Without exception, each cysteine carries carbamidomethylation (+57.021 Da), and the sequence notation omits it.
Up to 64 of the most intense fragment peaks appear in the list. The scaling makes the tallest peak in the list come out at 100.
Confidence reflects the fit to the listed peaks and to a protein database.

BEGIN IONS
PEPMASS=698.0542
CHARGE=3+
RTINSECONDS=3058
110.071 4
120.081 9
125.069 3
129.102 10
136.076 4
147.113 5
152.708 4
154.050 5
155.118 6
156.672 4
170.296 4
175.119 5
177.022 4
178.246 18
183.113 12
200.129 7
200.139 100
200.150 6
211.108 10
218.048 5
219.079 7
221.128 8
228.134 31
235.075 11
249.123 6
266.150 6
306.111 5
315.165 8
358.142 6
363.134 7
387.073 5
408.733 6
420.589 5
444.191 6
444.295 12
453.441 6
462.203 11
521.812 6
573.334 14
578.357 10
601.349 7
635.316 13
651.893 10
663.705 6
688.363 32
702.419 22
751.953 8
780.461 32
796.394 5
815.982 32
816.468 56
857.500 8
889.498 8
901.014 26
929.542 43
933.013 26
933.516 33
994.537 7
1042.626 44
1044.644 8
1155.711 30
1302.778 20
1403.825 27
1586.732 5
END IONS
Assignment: NLSM(ox)AGVTFIIIKDEVLGR (confidence 99%)
Elemental formula: C93H158N24O28S | Explained intensity: 74% | Bond coverage: 15 of 18 | Protein: Phosphoserine aminotransferase (serC, A0A2D3L5L3) | Taxon: Prevotella intermedia | Stretches of unproven order: N1-L2, V16-G18
Peaks accounted for: {"120.081": "immonium F", "175.119": "y1", "200.139": "a2", "211.108": "b2-17", "219.079": "M(ox)A internal", "221.128": "TF-28 internal", "228.134": "b2", "235.075": "SM(ox) internal", "249.123": "TF internal", "306.111": "SM(ox)A internal", "315.165": "b3", "363.134": "SM(ox)AG internal", "408.733": "y7^2", "444.191": "b4-18", "444.295": "y4", "462.203": "b4", "521.812": "y9^2", "573.334": "y5", "578.357": "y10^2", "651.893": "y11^2", "688.363": "y6", "702.419": "y12^2", "751.953": "y13^2", "780.461": "y14^2", "815.982": "y15^2", "857.500": "y16-64^2", "889.498": "y16^2", "901.014": "y17-64^2", "929.542": "y8", "933.013": "y17^2", "933.516": "y17^2 isotope", "1042.626": "y9", "1155.711": "y10", "1302.778": "y11", "1403.825": "y12"}

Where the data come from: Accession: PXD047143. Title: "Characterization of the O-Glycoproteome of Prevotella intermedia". The sample derives from Prevotella intermedia ATCC 25611 = DSM 20706. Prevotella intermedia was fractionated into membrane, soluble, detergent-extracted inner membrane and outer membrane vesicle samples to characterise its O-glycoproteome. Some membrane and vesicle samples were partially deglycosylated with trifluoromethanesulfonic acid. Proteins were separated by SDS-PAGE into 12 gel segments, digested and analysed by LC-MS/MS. Sample conditions: strain: ATCC 25611. Protease: trypsin. The experiment used Orbitrap Fusion Lumos as its mass spectrometer.